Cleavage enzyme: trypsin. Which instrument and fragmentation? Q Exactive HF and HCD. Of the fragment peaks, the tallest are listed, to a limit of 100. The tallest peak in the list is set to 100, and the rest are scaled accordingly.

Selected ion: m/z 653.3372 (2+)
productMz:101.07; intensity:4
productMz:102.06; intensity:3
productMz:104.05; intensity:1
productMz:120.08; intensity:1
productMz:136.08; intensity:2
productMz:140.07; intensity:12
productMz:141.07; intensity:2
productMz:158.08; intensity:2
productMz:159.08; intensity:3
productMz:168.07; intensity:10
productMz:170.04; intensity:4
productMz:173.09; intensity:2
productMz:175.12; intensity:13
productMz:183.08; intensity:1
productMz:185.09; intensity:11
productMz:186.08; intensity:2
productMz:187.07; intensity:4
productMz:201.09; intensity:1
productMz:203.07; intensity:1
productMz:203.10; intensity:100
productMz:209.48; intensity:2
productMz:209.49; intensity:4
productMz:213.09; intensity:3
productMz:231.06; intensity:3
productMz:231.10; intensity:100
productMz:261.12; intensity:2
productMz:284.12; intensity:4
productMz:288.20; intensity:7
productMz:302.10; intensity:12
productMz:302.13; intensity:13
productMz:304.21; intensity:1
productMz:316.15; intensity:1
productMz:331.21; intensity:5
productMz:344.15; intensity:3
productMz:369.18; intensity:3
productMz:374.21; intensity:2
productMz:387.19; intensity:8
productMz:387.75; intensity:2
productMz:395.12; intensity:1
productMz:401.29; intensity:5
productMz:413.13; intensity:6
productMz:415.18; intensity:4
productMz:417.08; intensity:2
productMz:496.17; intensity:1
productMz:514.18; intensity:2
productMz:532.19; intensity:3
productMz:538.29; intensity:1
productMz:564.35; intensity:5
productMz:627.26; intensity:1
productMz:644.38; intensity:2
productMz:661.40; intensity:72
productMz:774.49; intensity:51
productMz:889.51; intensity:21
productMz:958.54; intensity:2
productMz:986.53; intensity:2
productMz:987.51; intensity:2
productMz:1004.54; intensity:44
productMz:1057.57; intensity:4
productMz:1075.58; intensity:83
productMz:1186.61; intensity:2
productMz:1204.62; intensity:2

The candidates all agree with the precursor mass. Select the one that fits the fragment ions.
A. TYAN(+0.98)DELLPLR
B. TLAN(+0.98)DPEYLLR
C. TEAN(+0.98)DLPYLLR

It is C, TEAN(+0.98)DLPYLLR. b and y ions matched: 3 for A, 5 for B and 16 for C.

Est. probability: 99%
Fragment assignments:
- b2, 231.10
- a2, 203.10
- y9, 1075.58
- y5, 661.40
- y6, 774.49
- y8, 1004.54
- y7, 889.51
- y1, 175.12
- b3, 302.13
- int. AN(+0.98)D, 302.10
- y2, 288.20
- y3, 401.29
- y5++, 331.21
- y4, 564.35
- int. AN(+0.98)DL, 415.18
- y9-H2O, 1057.57
- b3-H2O, 284.12
- int. AN(+0.98), 187.07
- int. N(+0.98)D, 231.06
- int. AN(+0.98)-CO, 159.08
- immonium E, 102.06
- b2-H2O, 213.09
- b5, 532.19
- int. N(+0.98)DL, 344.15
- y10, 1204.62
- y8-NH3, 987.51
- int. LPY, 374.21
- y5-NH3, 644.38
- b5-H2O, 514.18
- immonium Y, 136.08
- int. EA-CO, 173.09
- y10-H2O, 1186.61
- y8-H2O, 986.53
- int. PY, 261.12
- y6++, 387.75
- y9++, 538.29
- b6-H2O, 627.26
- int. EA-H2O, 183.08
- int. N(+0.98)D-CO, 203.07
- int. EA, 201.09